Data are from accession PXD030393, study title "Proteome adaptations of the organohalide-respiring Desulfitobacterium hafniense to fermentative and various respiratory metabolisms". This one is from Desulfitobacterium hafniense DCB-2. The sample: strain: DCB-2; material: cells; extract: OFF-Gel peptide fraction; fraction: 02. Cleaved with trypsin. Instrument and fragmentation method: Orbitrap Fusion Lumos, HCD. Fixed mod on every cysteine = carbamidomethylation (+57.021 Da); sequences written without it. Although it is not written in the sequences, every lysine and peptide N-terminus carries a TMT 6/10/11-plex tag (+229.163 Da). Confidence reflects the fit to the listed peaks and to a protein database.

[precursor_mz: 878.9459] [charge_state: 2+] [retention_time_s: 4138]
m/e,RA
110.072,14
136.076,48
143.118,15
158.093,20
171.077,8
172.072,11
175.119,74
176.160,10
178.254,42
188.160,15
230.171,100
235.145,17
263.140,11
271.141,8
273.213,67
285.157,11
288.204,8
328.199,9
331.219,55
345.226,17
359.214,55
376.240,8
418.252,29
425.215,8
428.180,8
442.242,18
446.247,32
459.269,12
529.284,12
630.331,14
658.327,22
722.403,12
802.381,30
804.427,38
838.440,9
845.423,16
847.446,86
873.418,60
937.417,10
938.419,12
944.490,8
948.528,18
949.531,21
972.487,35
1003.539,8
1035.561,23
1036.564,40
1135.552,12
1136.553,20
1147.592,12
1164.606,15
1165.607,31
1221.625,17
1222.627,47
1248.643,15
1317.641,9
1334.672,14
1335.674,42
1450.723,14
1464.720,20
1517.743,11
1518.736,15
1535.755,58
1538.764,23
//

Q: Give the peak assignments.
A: 175.119 -> y1, 288.204 -> y2, 345.226 -> y3, 459.269 -> y4, 948.528 -> y9, 1035.561 -> y10, 1164.606 -> y11, 359.214 -> b1, 446.247 -> b2, 937.417 -> b7, 158.093 -> y1-NH3, 328.199 -> y3-NH3, 442.242 -> y4-NH3, 1334.672 -> y13-CH4SO, 529.284 -> b3-CH4SO, 658.327 -> b4-CH4SO, 802.381 -> b6-CH4SO, 873.418 -> b7-CH4SO, 972.487 -> b8-CH4SO, 1135.552 -> b9-CH4SO, 331.219 -> a1, 418.252 -> a2, 271.141 -> int VNG, 285.157 -> int NGI, 136.076 -> Imm-Y, 230.171 -> whole tag, 938.419 -> b7 isotope, 949.531 -> y9 isotope

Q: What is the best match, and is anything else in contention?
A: ESM[Oxidation]ESGAVYVNGIR
Estimated confidence: 0.99